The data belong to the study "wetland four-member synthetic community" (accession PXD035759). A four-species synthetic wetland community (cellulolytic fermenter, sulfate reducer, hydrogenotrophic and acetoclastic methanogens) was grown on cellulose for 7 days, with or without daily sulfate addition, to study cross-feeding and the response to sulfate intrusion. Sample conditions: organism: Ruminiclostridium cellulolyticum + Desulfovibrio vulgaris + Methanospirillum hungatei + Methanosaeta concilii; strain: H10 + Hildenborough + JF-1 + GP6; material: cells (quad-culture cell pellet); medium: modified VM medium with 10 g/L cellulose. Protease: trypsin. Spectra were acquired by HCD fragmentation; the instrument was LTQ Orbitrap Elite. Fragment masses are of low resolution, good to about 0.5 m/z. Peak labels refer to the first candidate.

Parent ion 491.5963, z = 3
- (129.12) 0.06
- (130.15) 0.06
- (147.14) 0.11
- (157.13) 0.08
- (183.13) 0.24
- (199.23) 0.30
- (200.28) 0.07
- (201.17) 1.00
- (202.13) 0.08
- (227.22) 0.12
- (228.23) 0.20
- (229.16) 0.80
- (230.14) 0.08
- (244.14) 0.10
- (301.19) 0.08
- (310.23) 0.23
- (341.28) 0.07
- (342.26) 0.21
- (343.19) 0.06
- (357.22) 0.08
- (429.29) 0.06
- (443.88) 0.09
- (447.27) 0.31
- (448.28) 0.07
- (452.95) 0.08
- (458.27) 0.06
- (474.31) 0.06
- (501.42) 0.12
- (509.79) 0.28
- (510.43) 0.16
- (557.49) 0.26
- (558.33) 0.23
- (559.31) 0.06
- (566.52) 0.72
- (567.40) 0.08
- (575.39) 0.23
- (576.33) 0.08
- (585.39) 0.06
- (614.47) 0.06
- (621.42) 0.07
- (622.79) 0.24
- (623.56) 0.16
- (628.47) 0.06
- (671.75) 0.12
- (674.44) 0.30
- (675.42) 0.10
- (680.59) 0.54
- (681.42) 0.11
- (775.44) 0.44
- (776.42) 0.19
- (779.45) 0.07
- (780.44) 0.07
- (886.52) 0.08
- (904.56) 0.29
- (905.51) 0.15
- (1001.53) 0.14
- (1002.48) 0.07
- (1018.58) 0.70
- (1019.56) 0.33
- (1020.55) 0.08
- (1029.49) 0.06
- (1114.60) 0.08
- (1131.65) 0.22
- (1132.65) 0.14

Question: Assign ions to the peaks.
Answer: 201.17 (a_2+) | 229.16 (b_2+) | 566.52 (y_9++) | 1018.58 (y_8+) | 680.59 (y_11++) | 775.44 (y_6+) | 1019.56 (y_8+ isotope) | 447.27 (y_3+) | 674.44 (y_5+) | 904.56 (y_7+) | 509.79 (y_8++) | 557.49 (y_9-H2O++) | 622.79 (y_10++) | 575.39 (y_4+) | 310.23 (y_2+) | 1131.65 (y_9+) | 342.26 (b_3+) | 228.23 (b_4++) | 776.42 (y_6+ isotope) | 905.51 (y_7+ isotope) | 1132.65 (y_9+ isotope) | 1001.53 (y_8-NH3+) | 147.14 (y_1+) | 675.42 (y_5+ isotope) | 443.88 (y_7-H2O++) | 886.52 (y_7-H2O+) | 1114.60 (y_9-NH3+) | 576.33 (y_4+ isotope) | 452.95 (y_7++) | 448.28 (y_3+ isotope) | 1002.48 (y_8-NH3+ isotope) | 130.15 (y_1-NH3+) | 429.29 (y_3-H2O+) | 129.12 (y_1-H2O+)

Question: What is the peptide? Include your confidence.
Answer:
1) IDILNETVQHYK, probability 0.99